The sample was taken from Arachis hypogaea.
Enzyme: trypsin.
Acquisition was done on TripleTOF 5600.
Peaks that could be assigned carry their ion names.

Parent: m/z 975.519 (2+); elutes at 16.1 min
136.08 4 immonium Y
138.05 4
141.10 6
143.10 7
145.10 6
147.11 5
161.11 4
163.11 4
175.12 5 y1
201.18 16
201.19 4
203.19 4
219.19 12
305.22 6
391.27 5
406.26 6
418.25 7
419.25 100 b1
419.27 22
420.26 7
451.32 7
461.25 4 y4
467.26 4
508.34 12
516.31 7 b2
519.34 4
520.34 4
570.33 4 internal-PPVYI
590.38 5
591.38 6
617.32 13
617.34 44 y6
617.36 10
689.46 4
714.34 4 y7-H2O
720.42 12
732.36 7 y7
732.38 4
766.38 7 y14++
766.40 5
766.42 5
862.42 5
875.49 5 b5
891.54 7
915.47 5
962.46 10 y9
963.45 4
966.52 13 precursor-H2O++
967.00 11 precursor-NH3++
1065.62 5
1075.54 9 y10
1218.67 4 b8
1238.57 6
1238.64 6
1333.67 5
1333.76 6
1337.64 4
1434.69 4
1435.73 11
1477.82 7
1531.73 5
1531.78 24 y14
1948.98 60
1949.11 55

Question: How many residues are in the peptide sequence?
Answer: A total of 15 residues.

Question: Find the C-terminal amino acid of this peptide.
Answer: R = arginine.

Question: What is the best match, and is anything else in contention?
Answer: [iTRAQ8plex]-NPPVYITEN[Deamidated]GVAQSR [0.99]

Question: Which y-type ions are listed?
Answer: y1, y4, y6, y7, y9, y10 and y14.